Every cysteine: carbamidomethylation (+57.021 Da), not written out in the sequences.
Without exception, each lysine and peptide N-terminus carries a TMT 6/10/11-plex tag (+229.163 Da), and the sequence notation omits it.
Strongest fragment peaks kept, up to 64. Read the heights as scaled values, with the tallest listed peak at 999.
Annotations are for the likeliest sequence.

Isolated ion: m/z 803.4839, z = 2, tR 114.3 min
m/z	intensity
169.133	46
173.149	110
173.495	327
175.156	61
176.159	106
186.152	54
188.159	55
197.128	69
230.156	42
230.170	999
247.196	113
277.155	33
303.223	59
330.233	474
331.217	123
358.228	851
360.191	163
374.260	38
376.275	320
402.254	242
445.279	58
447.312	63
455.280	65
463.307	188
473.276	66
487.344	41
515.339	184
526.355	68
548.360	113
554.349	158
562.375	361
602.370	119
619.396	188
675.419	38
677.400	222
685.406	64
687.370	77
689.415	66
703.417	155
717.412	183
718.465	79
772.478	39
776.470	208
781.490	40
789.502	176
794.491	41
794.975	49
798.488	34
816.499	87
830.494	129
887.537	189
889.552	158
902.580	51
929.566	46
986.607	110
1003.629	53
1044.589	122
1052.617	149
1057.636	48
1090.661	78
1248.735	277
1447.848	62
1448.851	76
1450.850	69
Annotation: 376.28 = y1; 463.31 = y2; 562.38 = y3; 677.40 = y4; 776.47 = y5; 889.55 = y6; 445.28 = y6++; 1052.62 = y7; 1248.74 = y9; 358.23 = b1; 455.28 = b2; 554.35 = b3; 717.41 = b4; 830.49 = b5; 929.57 = b6; 1044.59 = b7; 330.23 = a1; 526.36 = a3; 689.42 = a4; 794.98 = precursor-NH3++; 169.13 = internal PV-CO; 197.13 = internal PV; 277.16 = internal YI; 360.19 = internal PVY; 473.28 = internal PVYI; 687.37 = internal PVYIVD; 230.17 = tag ion
Leading candidate: QPVYIVDVSK
Probability correct: 99%
Competing matches: none close
Formula: C69[13C]8H126N14[15N]2O20; Precursor error: -0.7 ppm; Share of listed intensity explained: 61%; Stretches of unproven order: none
Further peaks fit a co-eluting peptide: TALSTIAVATAK, charge 2, m/z 803.00; its peaks: 402.25 = b2; 447.31 = y2; 515.34 = b3; 548.36 = y3; 602.37 = b4; 619.40 = y4; 703.42 = b5; 718.47 = y5; 789.50 = y6; 816.50 = b6; 887.54 = b7; 902.58 = y7; 986.61 = b8; 1003.63 = y8; 1057.64 = b9; 1090.66 = y9

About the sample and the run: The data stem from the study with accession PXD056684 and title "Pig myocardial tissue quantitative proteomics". Species sampled: Sus scrofa domesticus. Sample conditions: strain: Large White; material: myocardial tissue. The peptides come from proteins digested with trypsin. MS/MS on Orbitrap Fusion, fragmentation by HCD.